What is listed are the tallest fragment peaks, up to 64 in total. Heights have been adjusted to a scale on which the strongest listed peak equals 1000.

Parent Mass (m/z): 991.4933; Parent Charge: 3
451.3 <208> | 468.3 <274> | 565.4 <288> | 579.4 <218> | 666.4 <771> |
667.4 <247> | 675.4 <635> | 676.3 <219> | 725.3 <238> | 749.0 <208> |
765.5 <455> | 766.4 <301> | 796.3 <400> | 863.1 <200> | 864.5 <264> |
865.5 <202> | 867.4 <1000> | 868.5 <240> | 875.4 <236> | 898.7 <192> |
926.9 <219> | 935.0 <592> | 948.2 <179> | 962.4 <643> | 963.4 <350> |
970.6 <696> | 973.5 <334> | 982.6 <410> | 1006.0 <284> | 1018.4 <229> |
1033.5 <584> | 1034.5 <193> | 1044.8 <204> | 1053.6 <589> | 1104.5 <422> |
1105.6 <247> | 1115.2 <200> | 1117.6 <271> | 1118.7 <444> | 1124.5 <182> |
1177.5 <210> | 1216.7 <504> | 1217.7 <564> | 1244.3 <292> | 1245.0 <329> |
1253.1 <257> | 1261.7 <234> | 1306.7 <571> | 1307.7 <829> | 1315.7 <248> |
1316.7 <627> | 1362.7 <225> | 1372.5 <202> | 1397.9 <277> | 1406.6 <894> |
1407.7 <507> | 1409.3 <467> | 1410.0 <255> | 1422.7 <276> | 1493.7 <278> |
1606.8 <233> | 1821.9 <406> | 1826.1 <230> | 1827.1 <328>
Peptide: [TMTpro]-YQEAAPNVANNTGPHAASC[Methylthio]FGAK[TMTpro]
Assignment confidence: 0.99
Not ruled out: none in contention
Theoretical neutral mass: 2971.4566 Da
Precursor mass error: +0.5 ppm
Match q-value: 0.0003
Precursor neutral mass: 2971.458 Da
Residues whose order the peaks leave open: Q2-E3, P6-N7, T12-H15, C19-F20, G21-A22
Interpreted peaks: y1 451.3, b1 468.3, y3 579.4, b3 725.3, y12^2+ 749.0, b4 796.3, y14^2+ 863.1, b5 867.4, b5 M+1 868.5, y5 875.4, y15^2+ 898.7, b15^2+ 935.0, y16^2+ 948.2, y6 962.4, y6 M+1 963.4, b16^2+ 970.6, b17^2+ 1006.0, y7 1033.5, y7 M+1 1034.5, y18^2+ 1053.6, y8 1104.5, y8 M+1 1105.6, y20^2+ or b19^2+ 1124.5, b8 1177.5, y22-18^2+ 1244.3, b22^2+ 1261.7, b10 1362.7

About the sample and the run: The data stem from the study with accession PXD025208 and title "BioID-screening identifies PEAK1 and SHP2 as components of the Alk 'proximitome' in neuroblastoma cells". The sample derives from Homo sapiens. For digestion, trypsin was used. Acquisition details: instrument Orbitrap Fusion Lumos, fragmentation CID. Low-resolution MS/MS; allow 0.5 m/z on fragment masses.